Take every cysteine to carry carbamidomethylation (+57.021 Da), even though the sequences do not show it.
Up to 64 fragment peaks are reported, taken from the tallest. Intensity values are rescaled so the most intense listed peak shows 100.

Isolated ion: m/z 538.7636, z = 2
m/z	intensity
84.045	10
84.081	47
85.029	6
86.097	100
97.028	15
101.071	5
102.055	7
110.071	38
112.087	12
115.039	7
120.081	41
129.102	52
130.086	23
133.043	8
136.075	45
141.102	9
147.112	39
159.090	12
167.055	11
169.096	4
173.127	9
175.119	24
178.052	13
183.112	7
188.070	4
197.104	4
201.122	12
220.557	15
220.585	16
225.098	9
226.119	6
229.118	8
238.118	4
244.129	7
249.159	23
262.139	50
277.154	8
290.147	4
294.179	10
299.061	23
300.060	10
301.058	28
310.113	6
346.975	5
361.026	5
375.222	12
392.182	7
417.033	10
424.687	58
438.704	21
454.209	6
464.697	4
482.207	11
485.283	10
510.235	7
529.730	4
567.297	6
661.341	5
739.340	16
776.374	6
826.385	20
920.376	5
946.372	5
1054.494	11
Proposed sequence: LSHGDICFK
Certainty: very high, 99%
Modifications: only the fixed ones
Mass error: +0.5 ppm
Matched intensity: 45%
Protein: Thioredoxin-like mero protein (PF3D7_1104400, Q8IIV8)
Residues: 283-291
Organism: Plasmodium falciparum
Ion assignments:
- 147.112: y1
- 294.179: y2
- 454.209: y3
- 567.297: y4
- 739.340: y6
- 438.704: y7(2+)
- 201.122: b2
- 510.235: b5
- 392.182: b7(2+)
- 129.102: y1-H2O
- 130.086: y1-NH3
- 277.154: y2-NH3
- 183.112: b2-H2O
- 173.127: a2
- 310.113: int(HGD)
- 84.081: Imm-K-NH3
- 86.097: Imm-L/I
- 110.071: Imm-H
- 120.081: Imm-F
- 133.043: Imm-C(cam)

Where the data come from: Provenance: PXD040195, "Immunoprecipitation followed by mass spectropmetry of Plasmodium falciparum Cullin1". The analysed material came from Plasmodium falciparum 3D7. Immunoprecipitation–mass spectrometry was used to identify interacting partners of Plasmodium falciparum cullin-1. GFP-Trap pull-downs from parasites expressing endogenously GFP-tagged PfCullin-1 were compared with pull-downs from a GFP-expressing control line, in three independent experiments. Conditions of this sample: material: parasite lysate (asexual erythrocytic stages); genotype: GFP-expressing control; treatment: GFP-Trap immunoprecipitation; time: asynchronous culture; medium: RPMI 1640-albumax with human erythrocytes; extract: GFP-Trap eluate, in-gel tryptic digest. Digestion: trypsin. The instrument in this experiment was Q Exactive HF; ions were fragmented by HCD.